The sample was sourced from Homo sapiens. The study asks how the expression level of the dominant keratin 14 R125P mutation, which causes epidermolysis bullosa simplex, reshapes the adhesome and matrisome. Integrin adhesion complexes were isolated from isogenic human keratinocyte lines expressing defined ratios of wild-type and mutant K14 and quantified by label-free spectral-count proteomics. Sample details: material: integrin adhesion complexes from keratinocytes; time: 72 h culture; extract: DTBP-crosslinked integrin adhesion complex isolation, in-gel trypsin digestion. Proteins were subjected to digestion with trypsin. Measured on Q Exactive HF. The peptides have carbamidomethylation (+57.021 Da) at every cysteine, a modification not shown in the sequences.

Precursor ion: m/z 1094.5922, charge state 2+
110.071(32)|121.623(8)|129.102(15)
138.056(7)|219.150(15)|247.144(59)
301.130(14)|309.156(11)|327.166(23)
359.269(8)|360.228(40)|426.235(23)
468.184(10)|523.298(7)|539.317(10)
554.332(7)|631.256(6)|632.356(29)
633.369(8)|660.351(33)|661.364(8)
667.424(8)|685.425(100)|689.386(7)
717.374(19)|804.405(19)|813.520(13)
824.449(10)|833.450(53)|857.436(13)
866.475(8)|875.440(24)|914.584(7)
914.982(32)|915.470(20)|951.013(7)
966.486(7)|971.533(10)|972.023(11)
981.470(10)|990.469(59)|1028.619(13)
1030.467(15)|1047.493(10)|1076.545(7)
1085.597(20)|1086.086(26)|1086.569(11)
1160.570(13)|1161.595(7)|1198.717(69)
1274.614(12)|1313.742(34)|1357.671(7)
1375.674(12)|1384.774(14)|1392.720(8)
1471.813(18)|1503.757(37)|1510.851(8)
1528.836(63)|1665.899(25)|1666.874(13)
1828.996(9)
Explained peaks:
359.27: y3+ +VLK
685.43: y6+ +PTQ
813.52: y7+ +K
1028.62: y9+ +NT
1198.72: y11+ +GI
1313.74: y12+ +N(deam)
1384.77: y13+ +A
1471.81: y14+ +S
1528.84: y15+ +G
1665.90: y16+ +H
833.45: y16++
914.98: y17++ +Y
971.53: y18++ +I
247.14: b2+ +VF
360.23: b3+ +I
523.30: b4+ +Y
660.35: b5+ +H
717.37: b6+ +G
804.41: b7+ +S
875.44: b8+ +A
990.47: b9+ +N(deam)
1047.49: b10+ +G
1160.57: b11+ +I
1274.61: b12+ +N
1375.67: b13+ +T
1503.76: b14+ +K
915.47: b17++ +PTQ
129.10: y1-H2O+
667.42: y6-H2O+
824.45: y16-H2O++
857.44: b8-H2O+
1030.47: b10-NH3+
1357.67: b13-H2O+
219.15: a2+
632.36: a5+
1085.60: precursor-H2O++
1086.09: precursor-NH3++
301.13: int YH
309.16: int PTQ-H2O
327.17: int PTQ
426.24: int PTQV
539.32: int PTQVL
110.07: imm H
ID: VFIYHGSAN(deam)GINTKPTQVLK (99%)
Error: +0.5 ppm; Intensity explained: 86%; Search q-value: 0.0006; Source protein: Integrin alpha-6 (ITGA6, P23229)